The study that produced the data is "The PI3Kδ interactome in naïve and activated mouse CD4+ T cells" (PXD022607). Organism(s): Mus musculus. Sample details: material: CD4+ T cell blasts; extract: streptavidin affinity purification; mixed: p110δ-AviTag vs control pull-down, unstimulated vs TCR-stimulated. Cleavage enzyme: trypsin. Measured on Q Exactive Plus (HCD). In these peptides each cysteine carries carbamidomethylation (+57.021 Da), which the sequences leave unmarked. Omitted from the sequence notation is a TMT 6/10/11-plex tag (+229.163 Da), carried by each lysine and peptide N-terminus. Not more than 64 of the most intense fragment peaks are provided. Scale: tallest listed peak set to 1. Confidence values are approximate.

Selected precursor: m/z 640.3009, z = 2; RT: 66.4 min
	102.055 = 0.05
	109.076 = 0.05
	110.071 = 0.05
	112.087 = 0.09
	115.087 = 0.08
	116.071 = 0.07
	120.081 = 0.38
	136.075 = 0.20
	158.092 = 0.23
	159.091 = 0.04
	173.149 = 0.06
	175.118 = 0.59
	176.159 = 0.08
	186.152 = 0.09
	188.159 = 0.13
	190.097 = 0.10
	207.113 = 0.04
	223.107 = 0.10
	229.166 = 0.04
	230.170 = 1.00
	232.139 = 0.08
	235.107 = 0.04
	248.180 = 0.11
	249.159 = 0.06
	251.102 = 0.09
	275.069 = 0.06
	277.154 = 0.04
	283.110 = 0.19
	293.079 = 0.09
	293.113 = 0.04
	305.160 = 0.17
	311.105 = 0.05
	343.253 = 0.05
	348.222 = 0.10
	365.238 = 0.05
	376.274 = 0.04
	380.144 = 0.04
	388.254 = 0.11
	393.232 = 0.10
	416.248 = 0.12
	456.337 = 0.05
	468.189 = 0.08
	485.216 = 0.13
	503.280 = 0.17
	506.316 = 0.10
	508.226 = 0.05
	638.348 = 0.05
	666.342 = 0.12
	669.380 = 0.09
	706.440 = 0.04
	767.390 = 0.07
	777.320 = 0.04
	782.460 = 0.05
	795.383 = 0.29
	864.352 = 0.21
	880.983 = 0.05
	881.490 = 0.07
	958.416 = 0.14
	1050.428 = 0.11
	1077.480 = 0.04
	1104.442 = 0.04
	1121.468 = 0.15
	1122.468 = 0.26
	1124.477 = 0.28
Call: WSYEM[Dioxidation]FR, 90%
Modifications: dioxidation on M5
Intensity explained: 56%
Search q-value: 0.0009
Protein's organism: Mus musculus
Observed mass: 1278.587 Da
What each peak is: y1 = 175.12, y3 = 485.22, y5 = 777.32, y6 = 864.35, b1 = 416.25, b2 = 503.28, b3 = 666.34, b4 = 795.38, b5 = 958.42, y1-NH3 = 158.09, y2-NH3 = 305.16, y3-NH3 = 468.19, a1 = 388.25, a3 = 638.35, a4 = 767.39, internal-SYE = 380.14, imm E = 102.06, imm R-NH3 = 112.09, imm F = 120.08, imm Y = 136.08, imm W = 159.09, intact tag = 230.17